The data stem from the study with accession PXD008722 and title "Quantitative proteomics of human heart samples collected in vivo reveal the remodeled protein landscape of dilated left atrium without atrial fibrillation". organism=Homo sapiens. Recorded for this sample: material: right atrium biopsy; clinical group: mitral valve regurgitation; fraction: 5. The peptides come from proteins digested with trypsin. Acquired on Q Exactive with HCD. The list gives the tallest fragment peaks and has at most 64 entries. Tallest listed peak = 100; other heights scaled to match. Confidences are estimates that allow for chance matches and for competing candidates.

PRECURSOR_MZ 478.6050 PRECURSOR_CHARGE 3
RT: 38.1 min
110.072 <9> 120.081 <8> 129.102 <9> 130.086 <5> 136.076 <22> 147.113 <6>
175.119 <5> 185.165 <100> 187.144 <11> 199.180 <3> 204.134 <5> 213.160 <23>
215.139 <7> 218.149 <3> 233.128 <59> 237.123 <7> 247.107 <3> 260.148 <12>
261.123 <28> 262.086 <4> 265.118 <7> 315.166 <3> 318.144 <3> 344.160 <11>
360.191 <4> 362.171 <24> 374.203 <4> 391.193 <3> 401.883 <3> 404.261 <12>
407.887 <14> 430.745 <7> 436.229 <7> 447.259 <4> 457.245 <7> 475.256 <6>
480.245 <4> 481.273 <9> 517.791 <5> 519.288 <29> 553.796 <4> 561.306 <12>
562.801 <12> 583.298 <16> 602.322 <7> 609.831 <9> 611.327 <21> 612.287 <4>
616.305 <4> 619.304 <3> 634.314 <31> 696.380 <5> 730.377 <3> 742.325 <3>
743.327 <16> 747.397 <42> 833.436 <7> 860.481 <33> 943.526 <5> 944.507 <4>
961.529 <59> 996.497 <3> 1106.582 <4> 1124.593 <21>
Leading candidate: LVPYTLLDDRTK
Reliability: 99%
Also possible: nothing close
Modifications: none
Molecular formula: C65H108N16O20
Precursor mass error: +0.4 ppm
Matched intensity: 81%
Cleavages seen: 9 of 11
Source protein: Ryanodine receptor 2 (RYR2, Q92736)
Residues: 1032-1043
Taxon: Homo sapiens
Neutral mass: 1432.793 Da
Order taken from the database: L1-V2, R10-T11
What each peak is:
185.165	a2
961.529	y8
233.128	internal-PY-CO
747.397	y6
860.481	y7
634.314	y5
519.288	y4
261.123	internal-PY
362.171	internal-PYT
213.160	b2
136.076	immonium Y
1124.593	y9
611.327	y10++
407.887	y10+++
260.148	y4++
562.801	y9++
404.261	y3
187.144	internal-TL-CO
344.160	internal-PYT-H2O
481.273	y8++
129.102	y1-H2O
265.118	internal-YT
602.322	y10-H2O++
237.123	internal-YT-CO
430.745	y7++
215.139	internal-TL
475.256	internal-PYTL
147.113	y1
943.526	y8-H2O
130.086	y1-NH3
374.203	y6++
1106.582	y9-H2O
553.796	y9-H2O++
944.507	y8-NH3
360.191	internal-VPY
616.305	y5-H2O
730.377	y6-NH3
247.107	internal-YT-H2O